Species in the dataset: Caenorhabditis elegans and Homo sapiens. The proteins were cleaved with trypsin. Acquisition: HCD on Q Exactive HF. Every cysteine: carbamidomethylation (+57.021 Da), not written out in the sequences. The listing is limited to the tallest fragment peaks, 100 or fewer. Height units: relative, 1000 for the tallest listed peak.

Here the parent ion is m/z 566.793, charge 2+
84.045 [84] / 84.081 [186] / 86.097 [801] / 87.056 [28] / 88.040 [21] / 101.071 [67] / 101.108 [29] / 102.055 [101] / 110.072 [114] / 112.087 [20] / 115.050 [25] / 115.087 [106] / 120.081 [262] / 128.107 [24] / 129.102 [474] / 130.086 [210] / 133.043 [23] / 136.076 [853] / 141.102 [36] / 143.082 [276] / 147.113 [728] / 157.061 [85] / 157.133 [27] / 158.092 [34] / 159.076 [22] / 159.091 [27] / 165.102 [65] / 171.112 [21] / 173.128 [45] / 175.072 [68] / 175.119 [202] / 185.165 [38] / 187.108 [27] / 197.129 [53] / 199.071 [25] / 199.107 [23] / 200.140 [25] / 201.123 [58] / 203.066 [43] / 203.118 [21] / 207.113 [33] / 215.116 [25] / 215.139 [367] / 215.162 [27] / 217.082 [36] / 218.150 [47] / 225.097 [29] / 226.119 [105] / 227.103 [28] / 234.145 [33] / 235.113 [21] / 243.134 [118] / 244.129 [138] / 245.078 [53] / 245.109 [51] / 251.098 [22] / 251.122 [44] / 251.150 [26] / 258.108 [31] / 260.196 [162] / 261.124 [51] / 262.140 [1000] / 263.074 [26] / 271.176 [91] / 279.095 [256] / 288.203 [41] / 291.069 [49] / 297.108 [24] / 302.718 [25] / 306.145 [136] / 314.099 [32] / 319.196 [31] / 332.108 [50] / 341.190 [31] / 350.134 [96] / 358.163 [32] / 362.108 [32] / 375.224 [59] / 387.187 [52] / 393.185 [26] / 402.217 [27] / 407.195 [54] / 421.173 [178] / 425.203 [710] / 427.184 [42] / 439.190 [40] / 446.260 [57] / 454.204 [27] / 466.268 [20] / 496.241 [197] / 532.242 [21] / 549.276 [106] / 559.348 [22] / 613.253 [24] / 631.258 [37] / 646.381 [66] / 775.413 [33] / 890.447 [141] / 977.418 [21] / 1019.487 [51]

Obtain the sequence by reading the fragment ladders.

The precursor's neutral mass is 1131.571 Da, given m/z 566.793 and charge 2+.

Beginning at water plus a proton (19.018), read the y ions from the C-terminus:
y1 147.113: +128.095 = K
y2 260.196: +113.083 = L/I
y3 375.224: +115.028 = D
y4 446.260: +71.036 = A
y5 559.348: +113.088 = L/I
y6 646.381: +87.033 = S
y7 775.413: +129.032 = E
y8 890.447: +115.034 = D
y9 1019.487: +129.040 = E
From the last y ion to the whole peptide (MH+): 113.09 = L/I

b ladder from the N-terminus, baseline proton = 1.007:
b2 243.134: +242.127 = a gap that could be E + L/I, or K + N
b3 358.163: +115.029 = D

The matching sequence is LEDESLADIK, which has a calculated mass of 1131.566 Da. The ladders do not distinguish L from I.

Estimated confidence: 0.99
Interpreted peaks: 86.097: immonium L/I | 147.113: y1 | 129.102: y1-H2O | 215.139: a2 | 130.086: y1-NH3 | 84.081: immonium K-NH3 | 260.196: y2 | 890.447: y8 | 243.134: b2 | 102.055: immonium E | 84.045: immonium E-H2O | 646.381: y6 | 375.224: y3 | 446.260: y4 | 387.187: internal-SLAD | 1019.487: y9 | 332.108: internal-DES | 775.413: y7 | 314.099: internal-DES-H2O | 358.163: b3 | 101.108: immonium K | 559.348: y5 | 88.040: immonium D